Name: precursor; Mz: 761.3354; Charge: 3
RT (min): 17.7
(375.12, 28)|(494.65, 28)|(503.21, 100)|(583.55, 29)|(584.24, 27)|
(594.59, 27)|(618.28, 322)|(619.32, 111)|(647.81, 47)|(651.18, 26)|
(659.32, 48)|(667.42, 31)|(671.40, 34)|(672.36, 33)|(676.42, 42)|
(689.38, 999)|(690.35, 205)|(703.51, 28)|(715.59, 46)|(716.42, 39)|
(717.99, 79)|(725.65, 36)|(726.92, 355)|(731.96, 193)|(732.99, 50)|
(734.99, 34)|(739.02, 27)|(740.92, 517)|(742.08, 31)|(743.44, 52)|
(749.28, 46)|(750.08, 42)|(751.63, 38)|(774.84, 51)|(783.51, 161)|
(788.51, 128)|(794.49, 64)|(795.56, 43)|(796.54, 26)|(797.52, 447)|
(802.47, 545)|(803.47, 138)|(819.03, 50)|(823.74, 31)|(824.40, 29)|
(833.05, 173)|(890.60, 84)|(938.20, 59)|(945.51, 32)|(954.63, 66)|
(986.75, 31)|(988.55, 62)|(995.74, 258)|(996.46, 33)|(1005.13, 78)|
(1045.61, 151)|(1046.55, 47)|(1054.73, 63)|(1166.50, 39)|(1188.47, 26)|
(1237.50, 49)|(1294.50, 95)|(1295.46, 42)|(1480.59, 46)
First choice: YEDGFHQC(pam)DAGWLADQTVR (high, 99%)
Modified residues: propionamide on C8 | Formula: C99H140N28O33S | Calculated mass: 2280.9858 Da | Precursor error: -0.6 ppm | Cleavages seen: 13 of 18 | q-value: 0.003 | Species: Homo sapiens | Peptide ends: one end was not made by the enzyme
Fragment annotation:
- 503.21: y4
- 618.28: y5
- 689.38: y6
- 802.47: y7
- 988.55: y8
- 1045.61: y9
- 703.51: y12^2
- 938.20: y16^2
- 995.74: y17^2
- 749.28: b6
- 1166.50: b9
- 1237.50: b10
- 1294.50: b11
- 647.81: b11^2
- 1480.59: b12
- 740.92: b12^2
- 797.52: b13^2
- 833.05: b14^2
- 890.60: b15^2
- 954.63: b16^2
- 1005.13: b17^2
- 671.40: y6-H2O
- 731.96: b12-H2O^2
- 788.51: b13-H2O^2
- 690.35: y6 13C
- 803.47: y7 13C
- 1046.55: y9 13C
- 1295.46: b11 13C

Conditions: Sample organism: Homo sapiens. enzyme=trypsin. Which instrument and fragmentation? LTQ Orbitrap Velos and CID. The fragment scans are low resolution (about ±0.5 m/z).